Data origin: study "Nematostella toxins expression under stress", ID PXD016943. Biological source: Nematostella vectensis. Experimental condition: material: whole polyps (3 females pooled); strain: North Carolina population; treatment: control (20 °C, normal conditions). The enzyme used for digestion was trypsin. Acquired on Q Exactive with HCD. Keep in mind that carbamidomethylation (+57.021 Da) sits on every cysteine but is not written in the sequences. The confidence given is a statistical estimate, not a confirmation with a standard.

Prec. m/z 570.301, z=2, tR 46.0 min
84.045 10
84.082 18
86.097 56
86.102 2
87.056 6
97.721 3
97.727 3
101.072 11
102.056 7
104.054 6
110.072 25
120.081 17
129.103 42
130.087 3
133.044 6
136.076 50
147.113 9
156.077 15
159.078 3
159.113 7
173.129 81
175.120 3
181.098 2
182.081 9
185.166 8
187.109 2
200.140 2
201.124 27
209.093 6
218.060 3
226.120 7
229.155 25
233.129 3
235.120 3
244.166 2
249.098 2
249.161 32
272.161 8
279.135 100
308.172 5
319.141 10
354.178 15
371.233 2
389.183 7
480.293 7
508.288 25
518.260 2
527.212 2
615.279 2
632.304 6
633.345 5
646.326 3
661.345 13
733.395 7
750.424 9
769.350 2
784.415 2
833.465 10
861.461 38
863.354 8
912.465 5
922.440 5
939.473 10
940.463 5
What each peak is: 182.081 y1; 279.135 y2; 632.304 y5; 939.473 y8; 201.124 b2; 272.161 b3; 371.233 b4; 508.288 b5; 733.395 b7; 861.461 b8; 389.183 y3-H2O; 615.279 y5-NH3; 922.440 y8-NH3; 173.129 a2; 244.166 a3; 480.293 a5; 833.465 a8; 226.120 int. PQ; 235.120 int. HP; 308.172 int. AVH; 354.178 int. PQQ; 84.045 imm. Q-NH3; 86.097 imm. L/I; 101.072 imm. Q; 110.072 imm. H; 136.076 imm. Y
Best candidate: SIAVHPQQPY, 0.99
PTMs: none
Molecular formula: C52H78N14O15
Matched intensity: 64%
Protein: Coatomer subunit beta' (NEMVEDRAFT_v1g239070, A7RL77)
Protein's organism: Nematostella vectensis
Neutral mass: 1138.587 Da
Order taken from the database: S1-I2, P6-Q7